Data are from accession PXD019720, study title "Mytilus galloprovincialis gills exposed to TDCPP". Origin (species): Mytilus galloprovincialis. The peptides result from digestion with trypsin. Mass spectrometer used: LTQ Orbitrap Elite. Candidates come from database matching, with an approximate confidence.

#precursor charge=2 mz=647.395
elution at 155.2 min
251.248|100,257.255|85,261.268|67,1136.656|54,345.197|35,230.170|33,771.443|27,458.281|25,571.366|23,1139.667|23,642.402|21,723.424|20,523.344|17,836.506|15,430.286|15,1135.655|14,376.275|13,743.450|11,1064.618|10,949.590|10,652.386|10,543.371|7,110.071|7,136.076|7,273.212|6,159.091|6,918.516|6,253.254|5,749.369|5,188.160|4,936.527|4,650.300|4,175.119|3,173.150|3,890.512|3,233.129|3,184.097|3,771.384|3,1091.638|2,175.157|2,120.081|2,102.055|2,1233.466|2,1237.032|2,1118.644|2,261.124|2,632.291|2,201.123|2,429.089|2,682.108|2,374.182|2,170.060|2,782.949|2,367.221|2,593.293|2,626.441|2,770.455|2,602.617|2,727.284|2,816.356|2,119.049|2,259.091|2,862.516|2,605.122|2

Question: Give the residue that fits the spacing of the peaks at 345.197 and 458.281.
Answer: The gap is 113.084, which matches leucine or isoleucine (L/I), residue mass 113.084.

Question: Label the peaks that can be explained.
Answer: 345.197 b1, 230.170 cleaved tag, 771.443 b5, 458.281 b2, 571.366 b3, 642.402 b4, 723.424 y4, 523.344 y2, 836.506 y5, 430.286 a2, 376.275 y1, 743.450 a5, 949.590 y6, 652.386 y3, 543.371 a3, 918.516 b6, 120.081 imm(F), 102.055 imm(E)

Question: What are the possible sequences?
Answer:
#1 [TMT6plex]-DLLAEFK[TMT6plex] (0.99)

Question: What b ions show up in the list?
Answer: b1, b2, b3, b4, b5 and b6.